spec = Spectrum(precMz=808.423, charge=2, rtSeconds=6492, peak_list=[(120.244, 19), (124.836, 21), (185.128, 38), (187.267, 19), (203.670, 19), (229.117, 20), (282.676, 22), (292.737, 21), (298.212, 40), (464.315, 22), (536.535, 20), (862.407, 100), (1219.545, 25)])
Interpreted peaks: 185.128 [b2], 229.117 [internal DL], 298.212 [b3], 862.407 [y8], 1219.545 [y11]
Top hit: AILVDLEPGTMDSVR
ID confidence: 0.70
Close rivals: ALLVDLEPGTMDSVR [0.15]
Mass alone cannot separate the I and L versions.

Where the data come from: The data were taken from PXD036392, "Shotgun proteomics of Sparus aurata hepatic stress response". The analysed material came from Sparus aurata. Protease used: trypsin. Instrument of acquisition: Q Exactive.